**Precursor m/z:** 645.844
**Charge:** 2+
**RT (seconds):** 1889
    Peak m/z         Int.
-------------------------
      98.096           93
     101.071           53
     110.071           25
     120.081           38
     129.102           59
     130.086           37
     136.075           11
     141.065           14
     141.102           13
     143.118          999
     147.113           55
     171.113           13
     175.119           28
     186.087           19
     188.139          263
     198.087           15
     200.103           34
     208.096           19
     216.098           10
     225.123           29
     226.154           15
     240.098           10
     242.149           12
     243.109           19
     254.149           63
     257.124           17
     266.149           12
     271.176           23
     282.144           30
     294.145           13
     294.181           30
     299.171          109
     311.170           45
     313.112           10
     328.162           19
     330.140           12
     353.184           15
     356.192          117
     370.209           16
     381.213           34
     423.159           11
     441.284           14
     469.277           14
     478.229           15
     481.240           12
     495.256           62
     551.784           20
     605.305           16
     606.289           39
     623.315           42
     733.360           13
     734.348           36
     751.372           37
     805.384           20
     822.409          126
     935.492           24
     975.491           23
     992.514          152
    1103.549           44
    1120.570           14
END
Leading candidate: (+57.02)-LQGIAQQNSFK (85%); none of these (15%)
Mods: carbamidomethylation on the N-terminus
Monoisotopic mass: 1289.6728 Da
Intensity explained: 77%
Cleavages seen: 10 of 10
Order taken from the database: none
Peak labels: 101.071 = imm Q, 120.081 = imm F, 129.102 = y1-H2O, 130.086 = y1-NH3, 143.118 = a1, 147.113 = y1, 171.113 = b1, 186.087 = int(QG), 200.103 = int(AQ), 242.149 = int(GIA), 243.109 = int(QN), 257.124 = int(QQ), 271.176 = a2, 282.144 = b2-NH3, 294.181 = y2, 299.171 = b2, 328.162 = int(AQQ), 330.140 = int(QNS), 356.192 = b3, 370.209 = int(QGIA), 381.213 = y3, 441.284 = a4, 469.277 = b4, 478.229 = y4-NH3, 495.256 = y4, 551.784 = y10-H2O++, 605.305 = y5-H2O, 606.289 = y5-NH3, 623.315 = y5, 733.360 = y6-H2O, 734.348 = y6-NH3, 751.372 = y6, 805.384 = y7-NH3, 822.409 = y7, 935.492 = y8, 975.491 = y9-NH3, 992.514 = y9, 1103.549 = y10-NH3, 1120.570 = y10

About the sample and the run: In terms of species, the sample is from Escherichia coli. The protease used was trypsin. The measurements used Q Exactive as the mass spectrometer and HCD for fragmentation.